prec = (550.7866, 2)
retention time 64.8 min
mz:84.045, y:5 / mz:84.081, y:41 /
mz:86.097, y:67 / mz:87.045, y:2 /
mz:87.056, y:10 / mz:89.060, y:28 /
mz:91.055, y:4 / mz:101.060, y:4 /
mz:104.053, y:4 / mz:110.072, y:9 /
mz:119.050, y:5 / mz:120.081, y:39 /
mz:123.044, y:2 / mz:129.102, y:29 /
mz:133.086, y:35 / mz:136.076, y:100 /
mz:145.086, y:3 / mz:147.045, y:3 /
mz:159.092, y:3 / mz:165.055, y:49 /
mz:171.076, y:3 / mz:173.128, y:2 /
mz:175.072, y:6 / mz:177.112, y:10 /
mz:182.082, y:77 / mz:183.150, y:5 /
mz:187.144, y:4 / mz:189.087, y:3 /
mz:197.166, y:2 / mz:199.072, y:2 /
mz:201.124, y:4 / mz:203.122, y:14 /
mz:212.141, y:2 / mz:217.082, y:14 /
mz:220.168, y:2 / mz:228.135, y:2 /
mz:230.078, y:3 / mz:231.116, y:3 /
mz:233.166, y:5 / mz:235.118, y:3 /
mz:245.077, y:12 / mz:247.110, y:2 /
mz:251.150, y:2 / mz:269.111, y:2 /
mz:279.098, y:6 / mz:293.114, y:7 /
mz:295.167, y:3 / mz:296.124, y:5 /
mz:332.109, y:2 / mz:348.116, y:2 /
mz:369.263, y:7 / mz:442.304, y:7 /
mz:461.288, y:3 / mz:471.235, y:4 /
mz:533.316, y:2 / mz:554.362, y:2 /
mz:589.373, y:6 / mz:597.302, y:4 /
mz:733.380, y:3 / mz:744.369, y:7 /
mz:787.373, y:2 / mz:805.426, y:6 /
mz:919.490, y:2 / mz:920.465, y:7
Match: KTVLFTDNY (confidence 98%)
Mods: none
Chemical formula: C51H77N11O16
Error: +3.3 ppm
Explained intensity: 55%
Bond coverage: 4 of 8
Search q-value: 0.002
Protein match: Outer kinetochore KNL1 complex subunit KNL1 (KNL1, Q8NG31)
Residues: 1179-1187
Protein's organism: Homo sapiens
Neutral mass: 1099.559 Da
Residues the ladder does not order: K1-L4, T6-D7
Labelled peaks:
mz:84.045, y:5, assignment:n/a / mz:84.081, y:41, assignment:Imm-K-NH3 /
mz:86.097, y:67, assignment:Imm-L/I / mz:87.045, y:2, assignment:n/a /
mz:87.056, y:10, assignment:Imm-N / mz:89.060, y:28, assignment:n/a /
mz:91.055, y:4, assignment:n/a / mz:101.060, y:4, assignment:n/a /
mz:104.053, y:4, assignment:n/a / mz:110.072, y:9, assignment:n/a /
mz:119.050, y:5, assignment:n/a / mz:120.081, y:39, assignment:Imm-F /
mz:123.044, y:2, assignment:n/a / mz:129.102, y:29, assignment:n/a /
mz:133.086, y:35, assignment:n/a / mz:136.076, y:100, assignment:Imm-Y /
mz:145.086, y:3, assignment:n/a / mz:147.045, y:3, assignment:n/a /
mz:159.092, y:3, assignment:n/a / mz:165.055, y:49, assignment:n/a /
mz:171.076, y:3, assignment:n/a / mz:173.128, y:2, assignment:int(TV-CO) /
mz:175.072, y:6, assignment:n/a / mz:177.112, y:10, assignment:n/a /
mz:182.082, y:77, assignment:y1 / mz:183.150, y:5, assignment:n/a /
mz:187.144, y:4, assignment:n/a / mz:189.087, y:3, assignment:int(TD-CO) /
mz:197.166, y:2, assignment:n/a / mz:199.072, y:2, assignment:int(TD-H2O) /
mz:201.124, y:4, assignment:int(TV) / mz:203.122, y:14, assignment:n/a /
mz:212.141, y:2, assignment:b2-H2O / mz:217.082, y:14, assignment:int(TD) /
mz:220.168, y:2, assignment:n/a / mz:228.135, y:2, assignment:n/a /
mz:230.078, y:3, assignment:int(DN) / mz:231.116, y:3, assignment:n/a /
mz:233.166, y:5, assignment:n/a / mz:235.118, y:3, assignment:n/a /
mz:245.077, y:12, assignment:n/a / mz:247.110, y:2, assignment:n/a /
mz:251.150, y:2, assignment:n/a / mz:269.111, y:2, assignment:n/a /
mz:279.098, y:6, assignment:y2-NH3 / mz:293.114, y:7, assignment:n/a /
mz:295.167, y:3, assignment:n/a / mz:296.124, y:5, assignment:y2 /
mz:332.109, y:2, assignment:n/a / mz:348.116, y:2, assignment:n/a /
mz:369.263, y:7, assignment:n/a / mz:442.304, y:7, assignment:b4 /
mz:461.288, y:3, assignment:n/a / mz:471.235, y:4, assignment:n/a /
mz:533.316, y:2, assignment:n/a / mz:554.362, y:2, assignment:n/a /
mz:589.373, y:6, assignment:b5 / mz:597.302, y:4, assignment:n/a /
mz:733.380, y:3, assignment:n/a / mz:744.369, y:7, assignment:n/a /
mz:787.373, y:2, assignment:n/a / mz:805.426, y:6, assignment:n/a /
mz:919.490, y:2, assignment:b8 / mz:920.465, y:7, assignment:n/a

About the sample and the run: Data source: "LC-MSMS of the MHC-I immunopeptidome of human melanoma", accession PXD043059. organism=Homo sapiens. Sample details: extract: MHC class I immunoprecipitated peptides. No protease digestion was performed before the peptides were measured. The instrument in this experiment was orbitrap.